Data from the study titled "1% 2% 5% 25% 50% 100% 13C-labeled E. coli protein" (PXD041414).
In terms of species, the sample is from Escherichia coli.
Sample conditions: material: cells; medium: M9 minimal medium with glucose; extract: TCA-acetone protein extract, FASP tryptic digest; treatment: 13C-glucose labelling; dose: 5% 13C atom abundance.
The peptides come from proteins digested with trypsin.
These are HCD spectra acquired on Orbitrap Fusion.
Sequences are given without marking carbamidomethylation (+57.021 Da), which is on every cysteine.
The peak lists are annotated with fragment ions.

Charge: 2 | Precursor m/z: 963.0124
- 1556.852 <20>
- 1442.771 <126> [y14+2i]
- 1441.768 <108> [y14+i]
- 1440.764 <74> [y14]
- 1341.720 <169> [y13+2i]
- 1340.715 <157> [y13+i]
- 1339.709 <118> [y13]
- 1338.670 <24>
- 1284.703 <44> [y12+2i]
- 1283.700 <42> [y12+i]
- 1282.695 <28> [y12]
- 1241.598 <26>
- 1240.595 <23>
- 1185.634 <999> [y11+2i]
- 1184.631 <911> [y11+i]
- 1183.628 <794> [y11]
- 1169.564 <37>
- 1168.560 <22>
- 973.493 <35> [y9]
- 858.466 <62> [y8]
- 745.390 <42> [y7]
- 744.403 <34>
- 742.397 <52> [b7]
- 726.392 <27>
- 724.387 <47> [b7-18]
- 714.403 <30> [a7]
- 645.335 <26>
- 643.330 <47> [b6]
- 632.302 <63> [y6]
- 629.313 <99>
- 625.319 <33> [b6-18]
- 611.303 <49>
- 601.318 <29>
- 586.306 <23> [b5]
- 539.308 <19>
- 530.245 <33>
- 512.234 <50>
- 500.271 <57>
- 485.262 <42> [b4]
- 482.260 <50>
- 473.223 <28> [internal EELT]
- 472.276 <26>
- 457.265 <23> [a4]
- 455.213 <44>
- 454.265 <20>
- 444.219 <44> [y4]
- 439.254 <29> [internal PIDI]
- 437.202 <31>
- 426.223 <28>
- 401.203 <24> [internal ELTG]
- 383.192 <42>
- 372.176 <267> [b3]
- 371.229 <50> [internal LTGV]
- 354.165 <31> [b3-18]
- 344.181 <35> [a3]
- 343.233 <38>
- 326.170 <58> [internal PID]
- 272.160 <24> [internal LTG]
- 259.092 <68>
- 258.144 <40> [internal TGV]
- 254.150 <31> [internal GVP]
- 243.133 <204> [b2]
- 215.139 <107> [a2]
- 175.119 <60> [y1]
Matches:
- IEELTGVPIDIISTGPDR: 0.99
Modifications: none
Elemental formula: C84H141N21O30
Calculated mass: 1924.0153 Da
Bonds covered: 12 of 17
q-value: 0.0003
Organism: Escherichia coli
Precursor neutral mass: 1924.010 Da
Order not fixed by the main ion series: I1-E2, P8-I9, S13-T14, G15-D17